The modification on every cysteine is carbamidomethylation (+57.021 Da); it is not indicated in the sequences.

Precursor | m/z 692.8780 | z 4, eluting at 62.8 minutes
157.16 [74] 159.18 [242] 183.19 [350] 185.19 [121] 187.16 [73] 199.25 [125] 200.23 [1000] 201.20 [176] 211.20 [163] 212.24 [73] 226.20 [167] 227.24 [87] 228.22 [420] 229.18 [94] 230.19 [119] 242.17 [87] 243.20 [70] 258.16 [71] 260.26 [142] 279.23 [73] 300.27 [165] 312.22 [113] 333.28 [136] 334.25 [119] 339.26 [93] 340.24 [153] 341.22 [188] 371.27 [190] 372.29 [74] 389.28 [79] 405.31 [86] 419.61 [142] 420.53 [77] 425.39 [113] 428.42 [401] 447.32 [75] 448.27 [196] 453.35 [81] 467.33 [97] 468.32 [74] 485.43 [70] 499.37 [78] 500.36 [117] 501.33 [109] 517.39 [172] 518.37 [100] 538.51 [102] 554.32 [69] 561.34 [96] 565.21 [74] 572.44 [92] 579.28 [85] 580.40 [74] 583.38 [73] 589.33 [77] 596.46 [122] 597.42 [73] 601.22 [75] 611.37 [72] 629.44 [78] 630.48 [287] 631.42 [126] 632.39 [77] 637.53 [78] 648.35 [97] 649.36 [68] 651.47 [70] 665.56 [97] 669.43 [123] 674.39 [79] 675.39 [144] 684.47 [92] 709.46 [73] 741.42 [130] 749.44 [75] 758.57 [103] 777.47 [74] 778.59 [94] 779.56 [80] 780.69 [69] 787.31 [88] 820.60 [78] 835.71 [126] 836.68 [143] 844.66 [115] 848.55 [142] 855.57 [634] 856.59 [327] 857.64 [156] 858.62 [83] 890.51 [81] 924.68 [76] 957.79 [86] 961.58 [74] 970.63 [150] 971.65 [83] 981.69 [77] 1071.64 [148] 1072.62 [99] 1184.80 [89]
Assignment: NLIADFAKDEKPLELTDPQLQELK
Conf.: 99%
Formula: C124H202N30O41
Matched intensity: 39%
Backbone bonds with an ion: 12 of 23
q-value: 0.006
Source protein: Chaperone protein DNAJ, putative (Tb09.211.0330, Q38EC6)
Protein positions: 302-325
Organism: Trypanosoma brucei
Measured neutral mass: 2767.483 Da
Residues the ladder does not order: N1-L2, A4-F6, A7-E14, L23-K24
Identified fragments:
m/z 200.23: a2
m/z 855.57: y7
m/z 228.22: b2
m/z 428.42: y7^2
m/z 856.59: y7+i
m/z 630.48: y5
m/z 371.27: y3-H2O
m/z 341.22: b3
m/z 517.39: y4
m/z 211.20: b2-NH3
m/z 970.63: y8
m/z 1071.64: y9
m/z 260.26: y2
m/z 631.42: y5+i
m/z 500.36: y4-NH3
m/z 758.57: y6
m/z 1072.62: y9+i
m/z 1184.80: y10
m/z 957.79: b17^2
m/z 971.65: y8+i
m/z 389.28: y3
m/z 674.39: b6

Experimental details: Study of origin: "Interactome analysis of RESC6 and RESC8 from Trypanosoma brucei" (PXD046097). The analysed material came from Trypanosoma brucei. Sample details: strain: procyclic form 29-13; material: mitochondrial extract; extract: streptavidin pulldown of biotinylated proteins; genotype: RESC6-TurboID, RESC14 RNAi. Digestion: trypsin. Tandem mass spectra were obtained on Orbitrap Fusion Lumos by means of HCD fragmentation. Fragment tolerance: 0.5 m/z.